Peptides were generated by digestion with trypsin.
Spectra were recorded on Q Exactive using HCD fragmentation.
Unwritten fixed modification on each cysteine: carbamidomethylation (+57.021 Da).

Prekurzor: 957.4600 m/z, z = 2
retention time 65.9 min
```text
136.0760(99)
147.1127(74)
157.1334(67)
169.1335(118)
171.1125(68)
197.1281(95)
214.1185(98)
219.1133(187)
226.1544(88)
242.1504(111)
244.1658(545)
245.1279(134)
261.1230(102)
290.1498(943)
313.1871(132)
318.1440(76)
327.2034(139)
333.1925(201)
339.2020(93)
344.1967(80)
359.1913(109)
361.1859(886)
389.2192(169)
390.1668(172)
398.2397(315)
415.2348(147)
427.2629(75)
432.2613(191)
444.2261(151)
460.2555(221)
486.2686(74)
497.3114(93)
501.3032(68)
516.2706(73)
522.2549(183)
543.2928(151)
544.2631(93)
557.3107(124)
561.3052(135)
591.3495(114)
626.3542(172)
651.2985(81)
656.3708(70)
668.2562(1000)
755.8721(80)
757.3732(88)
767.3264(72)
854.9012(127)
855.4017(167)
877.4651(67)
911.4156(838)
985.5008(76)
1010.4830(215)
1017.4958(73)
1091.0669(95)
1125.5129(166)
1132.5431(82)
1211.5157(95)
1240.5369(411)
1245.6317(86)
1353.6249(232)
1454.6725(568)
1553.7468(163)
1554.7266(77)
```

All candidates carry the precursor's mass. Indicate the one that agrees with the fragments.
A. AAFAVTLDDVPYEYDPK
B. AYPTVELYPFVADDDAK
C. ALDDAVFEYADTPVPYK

Best fit: A

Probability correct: 0.99
Matched peaks: Y immonium = 136.0760, y1 = 147.1127, VP-CO internal = 169.1335, AV internal = 171.1125, VP internal = 197.1281, AF internal = 219.1133, y2-H2O = 226.1544, y2 = 244.1658, PY internal = 261.1230, b3 = 290.1498, a4 = 333.1925, y3 = 359.1913, b4 = 361.1859, AFAV internal = 389.2192, PYE internal = 390.1668, a5 = 432.2613, b5 = 460.2555, y4 = 522.2549, b6-H2O = 543.2928, b6 = 561.3052, y5 = 651.2985, b7-H2O = 656.3708, PYEYD internal = 668.2562, y7 = 911.4156, b10-H2O = 985.5008, y8 = 1010.4830, y9 = 1125.5129, y10 = 1240.5369, y11 = 1353.6249, y12 = 1454.6725, y13 = 1553.7468